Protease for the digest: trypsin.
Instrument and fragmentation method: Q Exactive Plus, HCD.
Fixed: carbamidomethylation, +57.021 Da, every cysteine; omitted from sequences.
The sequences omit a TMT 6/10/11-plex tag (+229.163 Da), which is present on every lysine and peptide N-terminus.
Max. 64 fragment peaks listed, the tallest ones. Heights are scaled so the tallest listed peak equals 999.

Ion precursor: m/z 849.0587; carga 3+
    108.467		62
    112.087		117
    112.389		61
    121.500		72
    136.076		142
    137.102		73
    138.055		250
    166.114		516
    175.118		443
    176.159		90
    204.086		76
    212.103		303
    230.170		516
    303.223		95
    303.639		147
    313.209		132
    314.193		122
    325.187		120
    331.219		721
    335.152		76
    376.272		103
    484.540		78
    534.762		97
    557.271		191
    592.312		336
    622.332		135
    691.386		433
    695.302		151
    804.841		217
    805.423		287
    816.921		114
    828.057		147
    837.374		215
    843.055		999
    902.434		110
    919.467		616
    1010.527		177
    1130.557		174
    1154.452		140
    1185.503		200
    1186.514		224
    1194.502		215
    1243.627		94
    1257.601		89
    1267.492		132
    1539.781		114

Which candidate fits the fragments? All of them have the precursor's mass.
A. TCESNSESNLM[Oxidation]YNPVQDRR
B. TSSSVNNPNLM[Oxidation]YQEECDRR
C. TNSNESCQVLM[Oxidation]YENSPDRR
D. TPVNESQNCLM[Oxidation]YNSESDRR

B.

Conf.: 99%
Annotation:
175.118	y1
166.114	y2²⁺
303.639	y4²⁺
331.219	b1
592.312	b4
691.386	b5
805.423	b6
919.467	b7
1130.557	b9
1243.627	b10
313.209	y2-H2O
314.193	y2-NH3
804.841	y12-H2O²⁺
902.434	b7-NH3
303.223	a1
843.055	p-H2O³⁺
212.103	internal-NP
325.187	internal-PNL
112.087	imm. R-NH3
136.076	imm. Y
230.170	intact tag